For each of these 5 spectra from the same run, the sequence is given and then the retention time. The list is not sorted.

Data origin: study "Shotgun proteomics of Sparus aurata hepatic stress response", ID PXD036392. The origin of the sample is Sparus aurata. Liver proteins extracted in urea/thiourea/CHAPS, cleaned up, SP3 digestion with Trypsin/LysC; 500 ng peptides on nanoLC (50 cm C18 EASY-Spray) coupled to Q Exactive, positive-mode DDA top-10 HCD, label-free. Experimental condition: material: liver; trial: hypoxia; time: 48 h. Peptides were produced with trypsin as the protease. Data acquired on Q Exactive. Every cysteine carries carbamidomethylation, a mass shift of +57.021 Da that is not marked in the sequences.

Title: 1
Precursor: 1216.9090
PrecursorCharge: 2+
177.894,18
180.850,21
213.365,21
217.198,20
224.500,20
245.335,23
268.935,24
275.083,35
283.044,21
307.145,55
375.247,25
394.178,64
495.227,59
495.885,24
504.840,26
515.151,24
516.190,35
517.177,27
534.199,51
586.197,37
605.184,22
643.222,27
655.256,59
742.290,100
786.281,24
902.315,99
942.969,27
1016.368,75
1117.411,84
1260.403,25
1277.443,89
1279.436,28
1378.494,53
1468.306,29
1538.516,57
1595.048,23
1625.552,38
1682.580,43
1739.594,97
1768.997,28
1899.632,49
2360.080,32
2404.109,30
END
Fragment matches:
ion	m/z
y2 +CK	307.145
y3 +S	394.178
y4 +T	495.227
y5 +C	655.256
y6 +S	742.290
y7 +C	902.315
y8 +N	1016.368
y9 +T	1117.411
y10 +C	1277.443
y11 +T	1378.494
y12 +C	1538.516
y13 +S	1625.552
y14 +G	1682.580
y15 +G	1739.594
y16 +C	1899.632
b5	534.199
y10-17	1260.403
b5-18	516.190
b5-17	517.177
int CN	275.083
Match: TGTCNCGGSCTCTNCSCTSCK [secure, 99%]
Eluted at 19.4 min

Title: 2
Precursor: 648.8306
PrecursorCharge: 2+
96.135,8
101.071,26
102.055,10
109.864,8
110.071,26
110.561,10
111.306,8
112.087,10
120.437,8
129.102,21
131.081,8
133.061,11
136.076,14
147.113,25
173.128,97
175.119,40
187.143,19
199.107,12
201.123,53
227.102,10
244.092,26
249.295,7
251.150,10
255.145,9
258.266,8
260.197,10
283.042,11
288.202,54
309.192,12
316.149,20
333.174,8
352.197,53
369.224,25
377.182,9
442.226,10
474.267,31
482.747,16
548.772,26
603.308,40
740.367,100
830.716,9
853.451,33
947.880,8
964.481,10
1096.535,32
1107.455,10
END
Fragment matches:
ion	m/z
y1 +R	175.119
y2 +I	288.202
y4 +GE	474.267
y5 +E	603.308
y6 +H	740.367
y7 +L	853.451
y9 +DQ	1096.535
y9^2	548.772
b2 +TV	201.123
b3 +D	316.149
y8-17	964.481
y8-17^2	482.747
a2	173.128
int DQ	244.092
int LH	251.150
imm. Q	101.071
imm. E	102.055
imm. H	110.071
imm. R-17	112.087
Match: TVDQLHEGEIR [secure, 99%]
Eluted at 27.2 min

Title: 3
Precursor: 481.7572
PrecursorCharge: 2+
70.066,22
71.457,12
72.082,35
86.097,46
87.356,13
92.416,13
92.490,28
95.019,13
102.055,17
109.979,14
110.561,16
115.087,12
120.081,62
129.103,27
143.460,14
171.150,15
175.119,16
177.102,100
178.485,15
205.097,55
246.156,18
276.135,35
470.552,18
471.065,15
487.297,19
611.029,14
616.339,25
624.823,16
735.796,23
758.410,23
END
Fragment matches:
ion	m/z
y1 +R	175.119
y2 +A	246.156
y4 +QL	487.297
y5 +E	616.339
y7 +AA	758.410
b2 +GF	205.097
b3 +A	276.135
a2	177.102
imm. L/I	86.097
imm. E	102.055
imm. F	120.081
Match: GFAAEQLAR [secure, 99%]
Eluted at 44.9 min

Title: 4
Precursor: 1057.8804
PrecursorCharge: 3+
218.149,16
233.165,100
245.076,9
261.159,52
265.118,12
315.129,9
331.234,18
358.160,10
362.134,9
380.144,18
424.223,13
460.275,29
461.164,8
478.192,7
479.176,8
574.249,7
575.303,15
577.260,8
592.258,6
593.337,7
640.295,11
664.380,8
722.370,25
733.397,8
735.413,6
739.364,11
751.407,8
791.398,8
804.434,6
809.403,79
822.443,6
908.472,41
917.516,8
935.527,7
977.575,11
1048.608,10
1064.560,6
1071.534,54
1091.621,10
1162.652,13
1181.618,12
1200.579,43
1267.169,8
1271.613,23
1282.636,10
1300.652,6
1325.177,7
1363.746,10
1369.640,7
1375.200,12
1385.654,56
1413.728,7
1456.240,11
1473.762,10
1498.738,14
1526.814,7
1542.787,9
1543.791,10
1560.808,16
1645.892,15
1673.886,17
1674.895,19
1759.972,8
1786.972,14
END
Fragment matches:
ion	m/z
y2 +AK	218.149
y3 +L	331.234
y4 +E	460.275
y5 +D	575.303
y6 +F	722.370
y7 +S	809.403
y8 +V	908.472
y9 +Y	1071.534
y10 +E	1200.579
y11 +A	1271.613
y12 +N	1385.654
y13 +I	1498.738
y21^2	1181.618
y26^2	1456.240
b2 +FI	261.159
b3 +Y	424.223
b5 +TD	640.295
b6 +V	739.364
b13	1473.762
b14 +S	1560.808
b15 +L	1673.886
b16 +I	1786.972
y7-18	791.398
b14-18	1542.787
b14-17	1543.791
a2	233.165
a15	1645.892
int DE	245.076
int YT	265.118
int NAE	315.129
int DEL	358.160
int YTD-18	362.134
int YTD	380.144
int NAEY	478.192
int SFDE	479.176
int PRPEL	593.337
int PRPELA	664.380
b15 iso1	1674.895
Match: FIYTDVAPRPELASLINAEYVSFDELAK [secure, 99%]
Eluted at 145.8 min

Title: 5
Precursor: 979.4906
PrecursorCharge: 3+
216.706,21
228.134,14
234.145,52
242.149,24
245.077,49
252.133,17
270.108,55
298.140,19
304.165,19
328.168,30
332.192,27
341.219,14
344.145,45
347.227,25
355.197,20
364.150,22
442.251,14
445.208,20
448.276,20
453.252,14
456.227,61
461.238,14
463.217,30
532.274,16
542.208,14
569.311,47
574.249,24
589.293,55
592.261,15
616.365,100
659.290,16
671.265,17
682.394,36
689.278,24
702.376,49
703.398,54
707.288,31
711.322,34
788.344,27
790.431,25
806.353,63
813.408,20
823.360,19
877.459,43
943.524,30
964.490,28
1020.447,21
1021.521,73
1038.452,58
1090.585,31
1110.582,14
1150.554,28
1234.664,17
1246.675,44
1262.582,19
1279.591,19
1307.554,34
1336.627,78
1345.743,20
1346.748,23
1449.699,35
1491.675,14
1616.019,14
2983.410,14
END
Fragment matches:
ion	m/z
y2 +SK	234.145
y3 +I	347.227
y4 +T	448.276
y6 +PA	616.365
y7 +S	703.398
y8 +S	790.431
y9 +S	877.459
y10 +S	964.490
y11 +G	1021.521
y12 +E	1150.554
y13 +E	1279.591
y14 +G	1336.627
y15 +L	1449.699
b2 +ED	245.077
b3 +V	344.145
b5 +FT	592.261
b6 +D	707.288
b7 +V	806.353
y13-17	1262.582
b5-18	574.249
b6-18	689.278
b7-18	788.344
int VQ	228.134
int QL	242.149
int VPM	328.168
int VQL	341.219
int FTD	364.150
int PMVQ	456.227
int DVFT	463.217
int PMVQL	569.311
int PMVQLL	682.394
Match: EDVFTDVPMVQLLLGEEGSSSSPATISK [secure, 99%]
Eluted at 149.1 min